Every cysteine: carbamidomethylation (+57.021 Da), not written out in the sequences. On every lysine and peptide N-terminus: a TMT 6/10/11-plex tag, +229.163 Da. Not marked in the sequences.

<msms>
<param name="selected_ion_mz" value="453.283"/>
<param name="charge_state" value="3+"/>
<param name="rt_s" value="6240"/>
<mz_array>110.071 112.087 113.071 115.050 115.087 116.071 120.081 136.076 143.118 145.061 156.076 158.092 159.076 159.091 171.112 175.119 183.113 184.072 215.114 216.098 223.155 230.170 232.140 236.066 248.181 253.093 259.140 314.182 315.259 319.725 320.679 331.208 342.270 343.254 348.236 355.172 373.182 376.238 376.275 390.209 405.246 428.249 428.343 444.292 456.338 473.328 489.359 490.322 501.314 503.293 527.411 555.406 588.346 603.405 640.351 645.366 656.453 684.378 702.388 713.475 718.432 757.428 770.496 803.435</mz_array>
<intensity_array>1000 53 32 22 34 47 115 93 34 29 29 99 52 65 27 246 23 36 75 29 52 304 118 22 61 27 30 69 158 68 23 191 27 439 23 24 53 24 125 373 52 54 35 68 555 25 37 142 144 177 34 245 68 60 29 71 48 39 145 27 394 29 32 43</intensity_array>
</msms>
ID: ILVTGGSGLVGR
Reliability: very high
Theoretical neutral mass: 1356.8292 Da
Share of listed intensity explained: 51%
Bond coverage: 11 of 11
From protein: GDP-L-fucose synthase (Gfus, P23591)
Position in protein: 10-21
Taxon: Mus musculus
Neutral mass: 1356.827 Da
Order not shown by the fragments: none
What each peak is: 456.338 (b2), 343.254 (b1), 230.170 (intact tag), 175.119 (y1), 555.406 (b3), 331.208 (y3), 315.259 (a1), 702.388 (y8), 501.314 (y5), 232.140 (y2), 158.092 (y1-NH3), 215.114 (y2-NH3), 645.366 (y7), 314.182 (y3-NH3), 588.346 (y6), 444.292 (y4), 112.087 (R-NH3 immonium), 159.076 (internal TG), 656.453 (b4), 803.435 (y9), 684.378 (y8-H2O), 428.343 (a2), 527.411 (a3), 143.118 (internal GL-CO), 770.496 (b6), 145.061 (internal GS), 216.098 (internal TGG), 713.475 (b5), 171.112 (internal GL), 115.050 (internal GG)

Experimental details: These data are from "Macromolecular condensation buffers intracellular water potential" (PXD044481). In terms of species, the sample is from Mus musculus. Sample conditions: material: primary lung fibroblasts; tmt channels: control, hypoosmotic, hyperosmotic, low temperature, high temperature (duplicates) mixed in one run. Proteins were proteolysed with trypsin. Fragment spectra were generated by HCD and measured on Q Exactive.